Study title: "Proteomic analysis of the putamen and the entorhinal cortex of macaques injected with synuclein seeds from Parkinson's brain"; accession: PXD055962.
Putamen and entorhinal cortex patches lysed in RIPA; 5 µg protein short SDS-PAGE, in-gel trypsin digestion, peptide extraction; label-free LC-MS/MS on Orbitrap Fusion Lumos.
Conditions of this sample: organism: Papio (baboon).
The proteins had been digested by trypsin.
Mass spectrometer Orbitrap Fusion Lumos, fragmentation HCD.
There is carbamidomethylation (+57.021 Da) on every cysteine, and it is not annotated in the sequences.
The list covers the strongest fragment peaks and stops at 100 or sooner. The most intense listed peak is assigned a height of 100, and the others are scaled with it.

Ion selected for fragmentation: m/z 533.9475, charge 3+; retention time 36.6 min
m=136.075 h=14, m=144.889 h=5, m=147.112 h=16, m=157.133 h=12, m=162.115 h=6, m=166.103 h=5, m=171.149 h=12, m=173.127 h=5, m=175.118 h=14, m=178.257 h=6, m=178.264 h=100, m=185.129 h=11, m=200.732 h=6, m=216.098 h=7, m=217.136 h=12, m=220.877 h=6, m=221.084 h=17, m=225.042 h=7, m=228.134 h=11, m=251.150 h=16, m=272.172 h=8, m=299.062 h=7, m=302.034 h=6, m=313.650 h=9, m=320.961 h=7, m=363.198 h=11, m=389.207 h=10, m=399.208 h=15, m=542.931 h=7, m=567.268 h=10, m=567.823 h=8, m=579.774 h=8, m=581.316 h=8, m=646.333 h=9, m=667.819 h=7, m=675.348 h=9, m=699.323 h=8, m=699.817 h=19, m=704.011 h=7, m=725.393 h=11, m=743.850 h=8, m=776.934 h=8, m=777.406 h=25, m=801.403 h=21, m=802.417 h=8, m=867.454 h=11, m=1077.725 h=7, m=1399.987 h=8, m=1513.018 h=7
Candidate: LHSEVEKPLMNFR
Reliability: 90%
Mods: none | Precursor error: -2.0 ppm | Protein: Growth arrest-specific protein 7 (GAS7, A0A2I3MEC7) | Protein positions: 296-308 | Neutral mass: 1598.821 Da | Stretches of unproven order: L1-H2, S3-K7, P8-L9, M10-F12
Peaks accounted for:
175.12 y1
251.15 b2
389.21 y6 2+
567.27 y4
675.35 y11 2+
777.41 y6